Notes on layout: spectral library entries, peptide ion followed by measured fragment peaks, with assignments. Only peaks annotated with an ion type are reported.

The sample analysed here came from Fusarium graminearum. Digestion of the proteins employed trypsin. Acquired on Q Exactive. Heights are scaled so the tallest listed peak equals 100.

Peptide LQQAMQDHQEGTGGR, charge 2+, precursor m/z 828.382
175.119	9	y1
200.103	10	QA internal
214.155	5	a2
225.123	17	b2-NH3
232.139	5	y2
242.151	61	b2
257.125	6	QQ internal
289.162	17	y3
328.161	8	QQA internal
331.145	8	QAM internal
353.183	7	b3-NH3
370.209	35	b3
390.208	9	y4
421.201	6	y8 2+
424.218	7	b4-NH3
441.244	25	b4
447.232	43	y5
459.207	5	QQAM internal
534.226	7	y10-NH3 2+
576.276	33	y6
599.255	5	y11-H2O 2+
608.263	24	y11 2+
643.783	21	y12 2+
698.811	20	y13-H2O 2+
699.301	58	y13-NH3 2+
704.333	47	y7
707.811	20	y13 2+
762.843	8	y14-H2O 2+
763.327	60	y14-NH3 2+
819.376	16	p-H2O 2+
819.871	21	p-NH3 2+
841.395	100	y8
952.440	7	b8
956.422	49	y9
1066.461	8	y10-H2O
1067.450	13	y10-NH3
1084.480	52	y10
1215.522	71	y11
1286.559	70	y12
1396.606	9	y13-H2O
1397.589	22	y13-NH3
1414.621	32	y13
Est. probability: 99%

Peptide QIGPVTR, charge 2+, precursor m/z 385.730
70.066	40	immonium P
72.082	6	immonium V
74.061	3	immonium T
84.045	14	immonium Q-NH3
86.097	20	immonium L/I
101.072	12	a1
112.088	3	immonium R-NH3
127.087	28	GP-CO internal
155.082	24	GP internal
158.093	4	y1-NH3
169.134	16	PV-CO internal
175.120	29	y1
197.129	68	PV internal
214.156	50	a2
224.140	18	b2-H2O
225.124	16	b2-NH3
227.643	2	y4-H2O 2+
236.648	47	y4 2+
242.150	5	b2
254.150	5	GPV internal
256.154	2	y5-H2O 2+
256.646	2	y5-NH3 2+
259.141	9	y2-NH3
265.159	17	y5 2+
276.167	44	y2
281.161	6	b3-H2O
282.146	2	b3-NH3
355.200	3	GPVT internal
375.236	40	y3
376.725	58	p-H2O 2+
379.199	1	b4-NH3
455.261	2	y4-NH3
472.289	25	y4
477.285	2	b5-H2O
511.303	2	y5-H2O
512.286	6	y5-NH3
529.311	100	y5
642.393	5	y6
Est. probability: 99%

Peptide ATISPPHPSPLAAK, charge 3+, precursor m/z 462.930
110.072	53	immonium H
129.103	57	y1-H2O
130.087	30	y1-NH3
145.098	63	y3 2+
147.113	63	y1
173.093	38	b2
201.124	27	y2-NH3
218.150	19	y2
268.167	15	b3-H2O
289.187	11	y3
332.172	11	PPH internal
410.739	38	y8 2+
419.204	13	SPPH internal
459.265	19	y9 2+
499.325	32	y5
507.792	91	y10 2+
551.307	35	y11 2+
586.359	12	y6
683.411	100	y7
820.477	21	y8
917.524	44	y9
Est. probability: 99%

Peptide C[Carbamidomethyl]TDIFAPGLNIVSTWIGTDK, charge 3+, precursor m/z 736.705
155.082	19	PG internal
159.092	17	immonium W
171.113	5	GL internal
200.140	17	LN-CO internal
228.135	10	LN internal
234.091	6	a2
262.085	17	b2
262.140	9	y2
268.166	11	PGL internal
359.103	17	b3-H2O
363.186	9	y3
377.113	53	b3
382.210	73	PGLN internal
402.199	15	y4-H2O
420.210	56	y4
462.202	17	a4
490.198	23	b4
495.296	34	PGLNI internal
533.296	37	y5
637.264	16	b5
690.289	12	b6-H2O
708.304	49	b6
719.373	25	y6
742.396	9	y14-NH3 2+
820.421	31	y7
862.377	28	b8
889.449	9	y8-H2O
907.453	98	y8
975.468	12	b9
988.512	11	y9-H2O
1006.523	100	y9
1089.501	20	b10
Est. probability: 99%

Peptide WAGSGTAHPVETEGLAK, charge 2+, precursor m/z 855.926
129.103	17	y1-H2O
130.087	12	y1-NH3
147.113	20	y1
159.092	21	immonium W
200.140	6	y2-H2O
218.150	29	y2
230.130	16	a2
258.124	14	b2
315.144	5	b3
388.257	20	y4
517.299	5	y5
540.787	5	y10 2+
542.237	5	b6-H2O
603.288	6	a7
613.279	12	b7-H2O
618.344	11	y6
631.286	7	b7
698.856	5	y14 2+
727.370	32	y15 2+
740.349	20	a8
747.387	13	y7
750.329	11	b8-H2O
762.889	23	y16 2+
768.346	44	b8
846.453	6	y8
846.920	17	p-H2O 2+
847.414	29	p-NH3 2+
925.504	6	y9-H2O
943.512	100	y9
964.469	7	b10
1062.561	9	y10-H2O
1080.572	25	y10
1093.522	10	b11
1151.606	15	y11
1194.555	6	b12
1252.665	6	y12
1309.678	12	y13
1323.605	6	b13
1380.625	12	b14
1453.727	16	y15
1465.717	7	a15
1493.703	12	b15
1564.761	11	b16
Est. probability: 99%

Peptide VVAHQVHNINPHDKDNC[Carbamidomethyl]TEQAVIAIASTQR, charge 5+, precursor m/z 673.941
258.109	5	EQ internal
303.176	5	y2
404.226	10	y3
443.237	8	b8 2+
491.258	65	y4
499.782	5	b9 2+
535.298	5	b5
544.283	6	y5-H2O
545.268	5	y5-NH3
556.806	11	b10 2+
562.296	100	y5
634.368	7	b6
731.361	9	b13 2+
737.016	9	b19 3+
737.348	13	b19 3+ isotope
746.418	70	y7
779.703	20	b20 3+
803.381	39	b21 3+
836.404	15	b22 3+
859.504	43	y8
885.463	6	b8
998.539	5	b9
1105.011	6	b19 2+
1112.600	12	b10
1118.542	5	y20-H2O 2+
1204.569	6	b21 2+
1205.079	10	b21 2+ isotope
Est. probability: 99%